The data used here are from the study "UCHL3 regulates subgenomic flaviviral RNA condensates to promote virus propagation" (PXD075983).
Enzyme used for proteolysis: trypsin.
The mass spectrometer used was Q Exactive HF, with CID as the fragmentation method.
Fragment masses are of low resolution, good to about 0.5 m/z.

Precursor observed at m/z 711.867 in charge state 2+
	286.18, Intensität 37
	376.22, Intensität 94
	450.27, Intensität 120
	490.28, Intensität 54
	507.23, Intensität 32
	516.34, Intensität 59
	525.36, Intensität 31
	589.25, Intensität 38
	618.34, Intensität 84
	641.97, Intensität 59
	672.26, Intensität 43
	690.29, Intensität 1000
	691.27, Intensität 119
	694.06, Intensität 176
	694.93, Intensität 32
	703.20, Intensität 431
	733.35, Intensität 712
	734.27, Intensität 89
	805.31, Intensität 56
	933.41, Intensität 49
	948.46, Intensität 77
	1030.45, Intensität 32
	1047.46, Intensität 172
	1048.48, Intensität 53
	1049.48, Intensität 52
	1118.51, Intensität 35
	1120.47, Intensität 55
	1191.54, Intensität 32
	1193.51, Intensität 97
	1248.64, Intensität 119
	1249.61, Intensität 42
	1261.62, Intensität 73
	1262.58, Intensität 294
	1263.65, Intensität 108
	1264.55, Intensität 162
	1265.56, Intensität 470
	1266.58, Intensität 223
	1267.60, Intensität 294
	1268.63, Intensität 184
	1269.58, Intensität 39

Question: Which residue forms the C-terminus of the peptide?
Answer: R, that is, arginine.

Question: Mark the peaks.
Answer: 589.25 [y_5], 690.29 [y_6], 805.31 [y_7], 933.41 [y_8], 1047.46 [y_9], 376.22 [b_1], 490.28 [b_2], 618.34 [b_3], 733.35 [b_4], 948.46 [b_6], 1049.48 [b_7], 1120.47 [b_8], 1248.64 [b_9], 672.26 [y_6-H2O], 1030.45 [y_9-NH3], 703.20 [parent-H2O(2+)], 691.27 [y_6 isotope], 734.27 [b_4 isotope], 1048.48 [y_9 isotope], 1249.61 [b_9 isotope]

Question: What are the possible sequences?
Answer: {"[+304.2071]-ANQDTNTAQR": "confident, 99%"}

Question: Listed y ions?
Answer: y5, y6, y7, y8 and y9.

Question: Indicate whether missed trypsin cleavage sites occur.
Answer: None were missed.